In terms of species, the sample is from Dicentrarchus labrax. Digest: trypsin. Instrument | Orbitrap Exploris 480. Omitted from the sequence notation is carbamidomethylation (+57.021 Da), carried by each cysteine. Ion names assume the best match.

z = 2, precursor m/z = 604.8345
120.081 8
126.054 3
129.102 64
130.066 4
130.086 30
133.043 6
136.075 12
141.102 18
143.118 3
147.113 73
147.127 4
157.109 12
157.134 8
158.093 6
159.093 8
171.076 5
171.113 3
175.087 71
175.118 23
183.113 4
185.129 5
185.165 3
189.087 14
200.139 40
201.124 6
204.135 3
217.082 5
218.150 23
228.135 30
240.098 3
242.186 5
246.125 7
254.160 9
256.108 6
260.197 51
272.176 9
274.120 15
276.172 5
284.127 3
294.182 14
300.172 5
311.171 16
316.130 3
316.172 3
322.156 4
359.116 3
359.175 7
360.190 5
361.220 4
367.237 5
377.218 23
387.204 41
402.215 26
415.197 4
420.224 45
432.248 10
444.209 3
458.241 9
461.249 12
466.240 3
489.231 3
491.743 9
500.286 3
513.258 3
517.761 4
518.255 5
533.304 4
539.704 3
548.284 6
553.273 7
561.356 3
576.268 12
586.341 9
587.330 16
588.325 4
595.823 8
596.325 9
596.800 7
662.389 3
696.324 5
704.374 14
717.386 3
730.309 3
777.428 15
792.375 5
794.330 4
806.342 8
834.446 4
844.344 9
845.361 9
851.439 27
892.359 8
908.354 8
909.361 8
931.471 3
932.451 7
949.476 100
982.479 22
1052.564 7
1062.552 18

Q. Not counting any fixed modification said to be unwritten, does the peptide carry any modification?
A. No reportable modification.

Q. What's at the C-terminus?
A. Lysine, written K.

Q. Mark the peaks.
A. 147.113 is y1 +K, 260.197 is y2 +I, 432.248 is y4 +GD, 1052.564 is y10, 254.160 is b2 +RP, 561.356 is b5 +PPL, 662.389 is b6 +T, 777.428 is b7 +D, 834.446 is b8 +G, 949.476 is b9 +D, 1062.552 is b10 +I, 129.102 is y1-18, 130.086 is y1-17, 242.186 is y2-18, 272.176 is b5-18^2, 931.471 is b9-18, 932.451 is b9-17, 466.240 is b9-18^2, 595.823 is p-18^2, 596.325 is p-17^2

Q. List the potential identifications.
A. RPPPLTDGDIK (high, 99%)
Likely also present: NLMFKDSAQR (2+), giving 175.118 is y1, 228.135 is b2, 359.175 is b3, 461.249 is y4, 704.374 is y6, 851.439 is y7, 982.479 is y8